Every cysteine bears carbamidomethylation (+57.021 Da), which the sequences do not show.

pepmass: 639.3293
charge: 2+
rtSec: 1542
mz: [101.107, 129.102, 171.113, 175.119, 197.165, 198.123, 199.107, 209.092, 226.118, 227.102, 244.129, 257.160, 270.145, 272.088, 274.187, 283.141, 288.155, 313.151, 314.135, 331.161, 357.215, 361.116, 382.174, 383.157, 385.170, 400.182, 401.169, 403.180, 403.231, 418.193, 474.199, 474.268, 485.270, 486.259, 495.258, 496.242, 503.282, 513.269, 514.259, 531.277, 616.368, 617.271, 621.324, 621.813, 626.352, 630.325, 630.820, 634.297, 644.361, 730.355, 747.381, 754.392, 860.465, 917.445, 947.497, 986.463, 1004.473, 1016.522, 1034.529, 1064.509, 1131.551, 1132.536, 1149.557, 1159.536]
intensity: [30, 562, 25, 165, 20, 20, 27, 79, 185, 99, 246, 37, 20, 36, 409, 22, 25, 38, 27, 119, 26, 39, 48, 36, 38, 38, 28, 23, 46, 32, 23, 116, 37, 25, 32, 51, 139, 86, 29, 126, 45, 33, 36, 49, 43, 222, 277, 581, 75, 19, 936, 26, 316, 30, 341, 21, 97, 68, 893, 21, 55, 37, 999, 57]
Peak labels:
1149.56 → y10
747.38 → y6
1034.53 → y9
634.30 → y5
274.19 → y2
947.50 → y8
860.47 → y7
630.82 → p-NH3^2
244.13 → b2
630.33 → p-H2O^2
226.12 → b2-H2O
175.12 → y1
503.28 → a5
531.28 → b5
331.16 → b3
474.27 → y4
227.10 → b2-NH3
1004.47 → b9
513.27 → b5-H2O
644.36 → b6
1016.52 → y9-H2O
1131.55 → y10-H2O
403.23 → y3
616.37 → a6
626.35 → b6-H2O
361.12 → int(CAE)
400.18 → b4-H2O
313.15 → b3-H2O
1132.54 → y10-NH3
257.16 → y2-NH3
617.27 → y5-NH3
418.19 → b4
101.11 → a1
401.17 → b4-NH3
314.14 → b3-NH3
288.16 → int(SSI)
403.18 → int(DSSI)
474.20 → int(ICAE)
986.46 → b9-H2O
270.15 → int(SSI-H2O)
730.36 → y6-NH3
Peptide: KDSSIICAEVR (0.99)
Mods: only the fixed ones
Molecular formula: C52H92N16O19S
Share of listed intensity explained: 84%
Measured neutral mass: 1276.644 Da

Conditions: Experimental condition: run type: standard. Fragmentation was carried out by HCD. The sample consists of synthetic peptides.